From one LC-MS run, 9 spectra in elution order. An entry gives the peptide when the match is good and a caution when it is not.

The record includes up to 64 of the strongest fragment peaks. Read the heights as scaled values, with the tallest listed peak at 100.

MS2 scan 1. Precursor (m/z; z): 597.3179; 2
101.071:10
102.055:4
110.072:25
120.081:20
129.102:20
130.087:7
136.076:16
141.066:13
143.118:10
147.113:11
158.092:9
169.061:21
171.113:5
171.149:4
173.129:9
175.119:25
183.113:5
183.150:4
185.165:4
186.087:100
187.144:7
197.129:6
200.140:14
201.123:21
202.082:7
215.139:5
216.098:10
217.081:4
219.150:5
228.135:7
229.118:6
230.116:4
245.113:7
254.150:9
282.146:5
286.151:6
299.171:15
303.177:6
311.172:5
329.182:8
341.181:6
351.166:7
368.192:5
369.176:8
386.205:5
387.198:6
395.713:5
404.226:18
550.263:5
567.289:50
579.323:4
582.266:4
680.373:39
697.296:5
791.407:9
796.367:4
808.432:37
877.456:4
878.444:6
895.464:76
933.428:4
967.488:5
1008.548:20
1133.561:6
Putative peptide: ANLSQIYTQR
Estimated confidence: 99%
Precursor mass error: +1.0 ppm; Bonds covered: 8 of 9; Protein: Proteasome subunit alpha type-1 (SCL1, P21243); Measured neutral mass: 1192.621 Da; Residues whose order the peaks leave open: A1-N2
Labelled peaks: 101.071 imm Q | 136.076 imm Y | 158.092 a2 | 169.061 b2-NH3 | 173.129 int(LS-CO) | 175.119 y1 | 183.113 int(LS-H2O) | 186.087 b2 | 200.140 int(NL-CO) | 201.123 int(LS) | 216.098 int(SQ) | 228.135 int(NL) | 230.116 int(TQ) | 282.146 b3-NH3 | 286.151 y2-NH3 | 299.171 b3 | 303.177 y2 | 311.172 int(LSQ-H2O) | 329.182 int(LSQ) | 368.192 b4-H2O | 369.176 b4-NH3 | 386.205 b4 | 387.198 y3-NH3 | 395.713 y6-H2O(2+) | 404.226 y3 | 550.263 y4-NH3 | 567.289 y4 | 680.373 y5 | 791.407 y6-NH3 | 808.432 y6 | 877.456 y7-H2O | 878.444 y7-NH3 | 895.464 y7 | 1008.548 y8

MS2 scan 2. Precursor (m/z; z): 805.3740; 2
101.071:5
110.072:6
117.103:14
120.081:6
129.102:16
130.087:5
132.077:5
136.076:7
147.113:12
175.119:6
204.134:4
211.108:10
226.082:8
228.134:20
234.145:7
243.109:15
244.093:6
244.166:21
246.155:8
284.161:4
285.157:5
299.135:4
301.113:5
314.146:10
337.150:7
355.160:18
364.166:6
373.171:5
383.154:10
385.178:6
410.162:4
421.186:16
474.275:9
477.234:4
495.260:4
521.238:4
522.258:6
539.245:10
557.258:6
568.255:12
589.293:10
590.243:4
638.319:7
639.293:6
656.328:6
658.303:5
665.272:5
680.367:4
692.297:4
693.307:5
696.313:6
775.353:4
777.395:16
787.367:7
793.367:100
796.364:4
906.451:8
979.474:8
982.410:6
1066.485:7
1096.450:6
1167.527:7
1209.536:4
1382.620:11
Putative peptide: VQGGTTC(+57.02)IPGAFGC(+57.02)GK
Estimated confidence: 99%
Precursor mass error: -3.4 ppm; Bonds covered: 13 of 15; Protein: V-type proton ATPase catalytic subunit A (VMA1, P17255); Measured neutral mass: 1608.733 Da; Residues whose order the peaks leave open: V1-Q2, G4-T5
Labelled peaks: 101.071 imm Q | 120.081 imm F | 129.102 y1-H2O | 130.087 y1-NH3 | 147.113 y1 | 204.134 y2 | 211.108 b2-NH3 | 228.134 b2 | 243.109 int(QGG) | 285.157 b3 | 364.166 y3 | 421.186 y4 | 568.255 y5 | 590.243 int(PGAFGC(+57.02)) | 639.293 y6 | 696.313 y7 | 793.367 y8 | 906.451 y9 | 1066.485 y10 | 1167.527 y11 | 1382.620 y14

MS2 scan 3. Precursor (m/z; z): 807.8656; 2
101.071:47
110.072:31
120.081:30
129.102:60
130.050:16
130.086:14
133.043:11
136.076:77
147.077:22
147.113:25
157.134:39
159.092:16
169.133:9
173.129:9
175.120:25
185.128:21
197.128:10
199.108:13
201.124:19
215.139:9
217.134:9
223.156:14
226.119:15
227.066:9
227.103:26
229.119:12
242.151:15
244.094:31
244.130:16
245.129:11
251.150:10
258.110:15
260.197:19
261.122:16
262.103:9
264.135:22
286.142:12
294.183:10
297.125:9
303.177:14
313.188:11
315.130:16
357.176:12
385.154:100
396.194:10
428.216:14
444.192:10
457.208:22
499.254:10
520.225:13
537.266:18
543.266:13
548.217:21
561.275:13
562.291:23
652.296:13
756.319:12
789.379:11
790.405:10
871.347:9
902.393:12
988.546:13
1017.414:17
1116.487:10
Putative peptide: ALQDAVDSYDKFDQ
Estimated confidence: 99%
Precursor mass error: -2.7 ppm; Bonds covered: 10 of 13; Protein: Clathrin heavy chain (CHC1, P22137); Measured neutral mass: 1613.717 Da; Residues whose order the peaks leave open: A1-L2, S8-Y9, K11-F12
Labelled peaks: 101.071 imm Q | 120.081 imm F | 130.050 y1-NH3 | 136.076 imm Y | 147.077 y1 | 157.134 a2 | 185.128 b2 | 244.094 y2-H2O | 262.103 y2 | 286.142 int(DAV) | 313.188 b3 | 315.130 int(QDA) | 357.176 int(LQD) | 428.216 b4 | 499.254 b5 | 537.266 y4 | 652.296 y5 | 902.393 y7 | 1017.414 y8 | 1116.487 y9

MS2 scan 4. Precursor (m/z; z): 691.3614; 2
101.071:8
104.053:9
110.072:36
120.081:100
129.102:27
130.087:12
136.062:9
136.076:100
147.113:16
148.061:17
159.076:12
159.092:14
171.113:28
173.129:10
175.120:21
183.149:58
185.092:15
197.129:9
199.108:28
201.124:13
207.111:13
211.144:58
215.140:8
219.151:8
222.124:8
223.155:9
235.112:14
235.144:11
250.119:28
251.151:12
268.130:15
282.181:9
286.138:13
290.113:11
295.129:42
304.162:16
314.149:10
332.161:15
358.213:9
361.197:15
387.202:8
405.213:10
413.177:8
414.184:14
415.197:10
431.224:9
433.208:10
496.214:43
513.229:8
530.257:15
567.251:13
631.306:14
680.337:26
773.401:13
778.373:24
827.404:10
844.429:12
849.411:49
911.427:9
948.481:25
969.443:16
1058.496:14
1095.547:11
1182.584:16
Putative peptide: IPIFSASGLPHNE
Estimated confidence: 60%
Measured neutral mass: 1380.708 Da
Labelled peaks: 110.072 imm H | 120.081 imm F | 148.061 y1 | 183.149 a2 | 211.144 b2 | 358.213 int(PIF) | 496.214 y4 | 911.427 y9 | 1058.496 y10

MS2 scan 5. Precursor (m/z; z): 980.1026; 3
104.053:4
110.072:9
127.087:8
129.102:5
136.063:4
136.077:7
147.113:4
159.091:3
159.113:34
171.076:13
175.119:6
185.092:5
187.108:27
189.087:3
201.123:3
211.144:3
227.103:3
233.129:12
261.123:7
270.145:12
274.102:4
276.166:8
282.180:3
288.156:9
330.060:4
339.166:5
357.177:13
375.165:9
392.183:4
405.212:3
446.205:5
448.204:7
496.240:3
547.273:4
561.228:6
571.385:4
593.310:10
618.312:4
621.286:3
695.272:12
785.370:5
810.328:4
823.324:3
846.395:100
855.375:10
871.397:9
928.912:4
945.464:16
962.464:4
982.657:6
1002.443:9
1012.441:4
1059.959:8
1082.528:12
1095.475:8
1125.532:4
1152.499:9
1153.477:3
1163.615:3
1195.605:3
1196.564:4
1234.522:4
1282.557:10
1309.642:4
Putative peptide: SVTSPYNADFDGDEMNLHVPQSEETR
Estimated confidence: 99%
Precursor mass error: +4.7 ppm; Bonds covered: 19 of 25; Protein: DNA-directed RNA polymerase II subunit RPB1 (RPO21, P04050); Measured neutral mass: 2937.286 Da; Residues whose order the peaks leave open: S1-V2, P5-Y6, N7-A8, G12-D13, E14-M15, S22-E23
Labelled peaks: 104.053 imm M | 110.072 imm H | 136.077 imm Y | 159.113 a2 | 171.076 int(TS-H2O) | 175.119 y1 | 185.092 int(SP) | 187.108 b2 | 189.087 int(TS) | 201.123 int(VT) | 233.129 int(PY-CO) | 261.123 int(PY) | 270.145 b3-H2O | 276.166 y2 | 288.156 b3 | 357.177 b4-H2O | 375.165 int(PYN) | 405.212 y3 | 446.205 int(PYNA) | 561.228 int(PYNAD) | 621.286 y5 | 785.370 y13(2+) | 846.395 y7 | 871.397 y15(2+) | 928.912 y16(2+) | 945.464 y8 | 1002.443 y17(2+) | 1059.959 y18(2+) | 1082.528 y9 | 1095.475 b20(2+) | 1152.499 y20(2+) | 1195.605 y10 | 1282.557 y22(2+) | 1309.642 y11

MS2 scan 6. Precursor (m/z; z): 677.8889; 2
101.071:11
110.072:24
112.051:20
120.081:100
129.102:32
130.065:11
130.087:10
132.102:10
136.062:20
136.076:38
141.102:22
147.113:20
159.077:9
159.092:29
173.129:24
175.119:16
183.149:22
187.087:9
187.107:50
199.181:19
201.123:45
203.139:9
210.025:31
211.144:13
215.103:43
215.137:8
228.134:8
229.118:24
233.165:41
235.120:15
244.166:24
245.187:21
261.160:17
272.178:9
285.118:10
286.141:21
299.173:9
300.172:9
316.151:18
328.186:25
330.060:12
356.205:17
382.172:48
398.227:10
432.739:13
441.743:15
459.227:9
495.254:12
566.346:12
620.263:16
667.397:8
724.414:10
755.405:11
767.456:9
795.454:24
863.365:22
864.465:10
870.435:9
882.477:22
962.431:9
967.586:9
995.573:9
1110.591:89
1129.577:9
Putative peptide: AQRPITGASLDLI
Estimated confidence: 99%
Precursor mass error: +1.2 ppm; Bonds covered: 9 of 12; Measured neutral mass: 1353.763 Da; Residues whose order the peaks leave open: A1-R3, P4-I5
Labelled peaks: 101.071 imm Q | 132.102 y1 | 245.187 y2 | 316.151 int(SLD) | 356.205 b3 | 398.227 b8(2+) | 432.739 b9-H2O(2+) | 441.743 b9(2+) | 566.346 b5 | 667.397 b6 | 724.414 b7 | 767.456 a8 | 795.454 b8 | 864.465 b9-H2O | 882.477 b9 | 995.573 b10 | 1110.591 b11

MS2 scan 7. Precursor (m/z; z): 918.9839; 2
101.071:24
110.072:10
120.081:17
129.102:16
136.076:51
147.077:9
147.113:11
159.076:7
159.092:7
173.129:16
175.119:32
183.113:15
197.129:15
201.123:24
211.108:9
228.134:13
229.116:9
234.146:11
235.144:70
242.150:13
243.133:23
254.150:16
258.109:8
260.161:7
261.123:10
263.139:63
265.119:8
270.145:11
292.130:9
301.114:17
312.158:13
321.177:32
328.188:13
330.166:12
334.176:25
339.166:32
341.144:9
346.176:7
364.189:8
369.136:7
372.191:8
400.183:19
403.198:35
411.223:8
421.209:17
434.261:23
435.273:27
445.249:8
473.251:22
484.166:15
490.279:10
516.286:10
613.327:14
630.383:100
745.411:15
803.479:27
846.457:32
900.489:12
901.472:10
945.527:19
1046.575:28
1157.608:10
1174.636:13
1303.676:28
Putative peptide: YVASIEQTVTDPVLSSK
Estimated confidence: 99%
Precursor mass error: +0.9 ppm; Bonds covered: 14 of 16; Measured neutral mass: 1835.953 Da; Residues whose order the peaks leave open: Y1-V2, P12-V13
Labelled peaks: 101.071 imm Q | 129.102 y1-H2O | 136.076 imm Y | 147.113 y1 | 159.076 int(AS) | 173.129 int(SI-CO) | 183.113 int(SI-H2O) | 197.129 int(PV) | 201.123 int(SI) | 234.146 y2 | 235.144 a2 | 243.133 int(IE) | 258.109 int(EQ) | 263.139 b2 | 312.158 int(DPV) | 321.177 y3 | 330.166 int(SIE) | 334.176 b3 | 403.198 b4-H2O | 421.209 b4 | 434.261 y4 | 516.286 b5-H2O | 630.383 y6 | 745.411 y7 | 846.457 y8 | 945.527 y9 | 1046.575 y10 | 1157.608 y11-NH3 | 1174.636 y11 | 1303.676 y12

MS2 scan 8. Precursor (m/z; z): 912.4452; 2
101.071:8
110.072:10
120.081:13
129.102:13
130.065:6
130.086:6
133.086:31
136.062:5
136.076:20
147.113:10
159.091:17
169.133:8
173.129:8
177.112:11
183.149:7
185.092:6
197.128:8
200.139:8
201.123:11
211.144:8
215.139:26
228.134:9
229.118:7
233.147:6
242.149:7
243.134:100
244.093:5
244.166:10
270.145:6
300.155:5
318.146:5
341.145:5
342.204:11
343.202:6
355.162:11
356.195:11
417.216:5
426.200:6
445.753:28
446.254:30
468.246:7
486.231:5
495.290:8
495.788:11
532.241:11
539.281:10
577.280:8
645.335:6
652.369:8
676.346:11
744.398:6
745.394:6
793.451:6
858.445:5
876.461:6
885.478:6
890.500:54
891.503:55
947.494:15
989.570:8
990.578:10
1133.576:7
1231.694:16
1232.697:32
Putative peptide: AAEPHAVSLAWSADGQTL
Estimated confidence: 85%
Precursor mass error: -5.0 ppm; Bonds covered: 6 of 17; Protein: Small ribosomal subunit protein RACK1 (ASC1, P38011); Measured neutral mass: 1822.876 Da; Residues whose order the peaks leave open: A1-A6, S8-L9, S12-Q16, T17-L18
Labelled peaks: 101.071 imm Q | 110.072 imm H | 159.091 imm W | 215.139 y2-H2O | 233.147 y2 | 343.202 y3-H2O | 577.280 b6 | 676.346 b7 | 858.445 b9-H2O | 876.461 b9 | 947.494 b10 | 1133.576 b11

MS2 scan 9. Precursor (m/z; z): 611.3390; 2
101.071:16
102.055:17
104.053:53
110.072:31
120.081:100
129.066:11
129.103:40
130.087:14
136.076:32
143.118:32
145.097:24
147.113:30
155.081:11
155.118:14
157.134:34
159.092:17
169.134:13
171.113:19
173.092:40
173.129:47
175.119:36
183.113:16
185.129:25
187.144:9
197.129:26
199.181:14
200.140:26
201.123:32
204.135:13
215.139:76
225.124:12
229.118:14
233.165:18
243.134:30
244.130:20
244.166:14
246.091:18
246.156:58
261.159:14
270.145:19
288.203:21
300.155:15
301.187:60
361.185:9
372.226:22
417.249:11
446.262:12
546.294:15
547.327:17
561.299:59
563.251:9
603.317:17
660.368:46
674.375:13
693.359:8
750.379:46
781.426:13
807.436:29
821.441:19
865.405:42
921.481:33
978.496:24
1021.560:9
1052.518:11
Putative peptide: LSSLFLDGLEK
Estimated confidence: 95%
Precursor mass error: -1.5 ppm; Bonds covered: 5 of 10; Protein: Fatty acid synthase subunit alpha (FAS2, P19097); Measured neutral mass: 1220.663 Da; Residues whose order the peaks leave open: L1-S2, S3-L4, L6-D7, G8-E10
Labelled peaks: 102.055 imm E | 120.081 imm F | 129.103 y1-H2O | 130.087 y1-NH3 | 147.113 y1 | 173.129 a2 | 183.113 b2-H2O | 201.123 b2 | 270.145 b3-H2O | 300.155 int(GLE) | 446.262 y4 | 546.294 y10-NH3(2+) | 674.375 y6 | 821.441 y7 | 1021.560 y9

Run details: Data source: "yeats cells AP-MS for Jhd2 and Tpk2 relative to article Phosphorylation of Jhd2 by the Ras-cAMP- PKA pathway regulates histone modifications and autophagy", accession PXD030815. Sample: Saccharomyces cerevisiae. The study asks how glucose availability, via the Ras-cAMP-PKA pathway, regulates histone H3K4 trimethylation through phosphorylation of the demethylase Jhd2 by the PKA subunit Tpk2. Affinity purification-mass spectrometry of tagged Jhd2 and Tpk2 from yeast was used to find interacting proteins and to map Jhd2 phosphorylation sites (S321, S340). The sample: material: affinity-purified protein complexes from cell lysate; medium: YPD rich medium; time: grown to OD600 1.0; extract: anti-FLAG or IgG bead affinity purification, on-bead trypsin digest. Cleavage enzyme: trypsin. Fragmentation: HCD; instrument: Q Exactive HF.